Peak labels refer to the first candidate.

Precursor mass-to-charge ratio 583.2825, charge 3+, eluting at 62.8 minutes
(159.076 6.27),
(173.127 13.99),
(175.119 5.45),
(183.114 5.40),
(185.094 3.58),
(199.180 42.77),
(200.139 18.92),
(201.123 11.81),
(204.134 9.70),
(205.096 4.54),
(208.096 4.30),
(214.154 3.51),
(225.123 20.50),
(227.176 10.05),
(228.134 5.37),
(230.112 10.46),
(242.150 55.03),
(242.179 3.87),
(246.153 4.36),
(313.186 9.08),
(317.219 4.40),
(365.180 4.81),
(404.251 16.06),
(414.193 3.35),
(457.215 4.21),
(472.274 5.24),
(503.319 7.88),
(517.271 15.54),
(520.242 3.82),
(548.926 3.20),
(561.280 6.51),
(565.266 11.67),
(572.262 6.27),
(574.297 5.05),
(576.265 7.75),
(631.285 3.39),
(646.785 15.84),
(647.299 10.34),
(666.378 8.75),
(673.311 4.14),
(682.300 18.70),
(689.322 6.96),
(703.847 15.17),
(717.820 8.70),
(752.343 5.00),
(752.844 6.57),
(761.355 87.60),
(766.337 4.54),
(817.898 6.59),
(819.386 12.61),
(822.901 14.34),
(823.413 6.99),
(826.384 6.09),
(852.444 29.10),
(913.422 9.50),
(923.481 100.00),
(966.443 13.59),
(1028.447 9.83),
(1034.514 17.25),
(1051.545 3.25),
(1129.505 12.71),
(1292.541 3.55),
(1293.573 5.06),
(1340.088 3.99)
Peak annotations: y1 at 175.119, y2 at 246.153, y4 at 561.280, y6 at 826.384, y7 at 913.422, y7^2 at 457.215, y8 at 1028.447, y9 at 1129.505, y9^2 at 565.266, y10 at 1292.541, y10^2 at 646.785, y11^2 at 682.300, y12^2 at 717.820, y14^2 at 817.898, b2 at 227.176, y11-H2O^2 at 673.311, y13-H2O^2 at 752.343, a2 at 199.180, internal SAA at 230.112, y13-H2O^2+i at 752.844
Suggested sequence: LLSAAYTDSHQWEAR (prob. 99%)
Formula: C77H114N22O25; Calculated monoisotopic mass: 1746.8325 Da; Error: -3.9 ppm; From protein: Small ribosomal subunit protein mS27 (Mrps27, G3HIT8); Location: 29-43; Taxon: Cricetulus griseus; Measured neutral mass: 1746.826 Da; Termini: one end was not made by the enzyme

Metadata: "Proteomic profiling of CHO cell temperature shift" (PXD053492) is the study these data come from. Sampled organism(s): Cricetulus griseus. Proteolytic enzyme: trypsin. Instrument and fragmentation method: Orbitrap Eclipse, HCD.